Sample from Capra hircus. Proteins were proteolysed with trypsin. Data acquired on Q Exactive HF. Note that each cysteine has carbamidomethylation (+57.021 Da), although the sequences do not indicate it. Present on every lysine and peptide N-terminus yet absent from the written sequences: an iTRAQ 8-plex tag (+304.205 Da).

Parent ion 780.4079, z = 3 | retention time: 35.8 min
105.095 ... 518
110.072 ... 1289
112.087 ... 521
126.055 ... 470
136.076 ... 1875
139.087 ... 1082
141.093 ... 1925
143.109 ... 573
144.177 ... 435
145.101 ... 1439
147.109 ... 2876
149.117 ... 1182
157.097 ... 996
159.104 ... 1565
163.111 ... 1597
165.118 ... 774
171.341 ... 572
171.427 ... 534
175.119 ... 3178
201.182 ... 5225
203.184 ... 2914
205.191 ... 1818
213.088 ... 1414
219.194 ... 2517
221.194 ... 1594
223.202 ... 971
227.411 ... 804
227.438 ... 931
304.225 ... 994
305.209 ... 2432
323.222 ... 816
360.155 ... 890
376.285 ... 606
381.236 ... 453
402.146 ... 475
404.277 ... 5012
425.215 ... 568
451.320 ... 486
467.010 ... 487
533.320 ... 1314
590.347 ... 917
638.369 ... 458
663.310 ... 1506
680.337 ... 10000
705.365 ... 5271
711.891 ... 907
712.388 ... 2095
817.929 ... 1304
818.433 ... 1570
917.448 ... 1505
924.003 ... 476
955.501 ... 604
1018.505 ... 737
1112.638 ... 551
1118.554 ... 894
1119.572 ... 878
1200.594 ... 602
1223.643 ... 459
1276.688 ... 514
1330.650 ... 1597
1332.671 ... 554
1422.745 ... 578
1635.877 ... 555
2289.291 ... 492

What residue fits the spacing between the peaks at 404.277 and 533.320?
The spacing comes out at 129.043. That corresponds to glutamate (E), residue mass 129.043.

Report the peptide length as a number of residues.
Length: 15 residues.

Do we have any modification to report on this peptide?
No, there is none to report.

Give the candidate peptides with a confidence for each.
VEGDPDFYKPGTSYR (prob. 0.99)

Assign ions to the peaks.
175.119: y1, 425.215: y3, 680.337: y6, 1112.638: y7, 1422.745: y9, 711.891: y9(2+), 817.929: y11(2+), 404.277: b1, 533.320: b2, 590.347: b3, 705.365: b4, 917.448: b6, 663.310: y6-NH3, 376.285: a1, 360.155: int PDF, 112.087: imm R-NH3, 136.076: imm Y, 818.433: y11(2+) M+1